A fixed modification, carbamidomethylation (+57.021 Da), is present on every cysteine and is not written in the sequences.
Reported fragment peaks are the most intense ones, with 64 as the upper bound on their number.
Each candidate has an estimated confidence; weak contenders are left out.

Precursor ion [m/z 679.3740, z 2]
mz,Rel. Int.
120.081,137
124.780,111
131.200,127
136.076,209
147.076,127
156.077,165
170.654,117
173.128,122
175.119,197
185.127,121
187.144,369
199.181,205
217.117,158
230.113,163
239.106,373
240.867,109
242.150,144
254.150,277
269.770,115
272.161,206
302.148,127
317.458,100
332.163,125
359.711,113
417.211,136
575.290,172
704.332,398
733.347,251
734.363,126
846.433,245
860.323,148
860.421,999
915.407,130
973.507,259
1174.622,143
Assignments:
175.12	y1 +R
575.29	y6
704.33	y7 +E
860.42	y9 +GV
973.51	y10 +I
185.13	b2 +IA
272.16	b3 +S
254.15	b3-H2O
Hits: {"IASLIGVEGGNATR": 0.99}
PTMs: none | Monoisotopic mass: 1356.7361 Da | Precursor mass error: -2.0 ppm | Explained intensity: 37% | Backbone bonds with an ion: 7 of 13 | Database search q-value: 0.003 | From protein: Serine/threonine-protein kinase mTOR (MTOR, P42345) | Position in protein: 90-103 | Protein's organism: Homo sapiens | Measured neutral mass: 1356.733 Da | Cleavage: one end was not made by the enzyme

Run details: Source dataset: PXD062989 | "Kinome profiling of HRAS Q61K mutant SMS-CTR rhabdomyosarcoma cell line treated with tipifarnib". The sample derives from Homo sapiens. Sample details: strain: SMS-CTR; material: rhabdomyosarcoma cell line; genotype: HRAS Q61K mutant; extract: multiplexed kinase inhibitor bead enrichment. Enzymatic digestion was performed using trypsin. The fragmentation method was HCD, and the measurements were made on Q Exactive HF.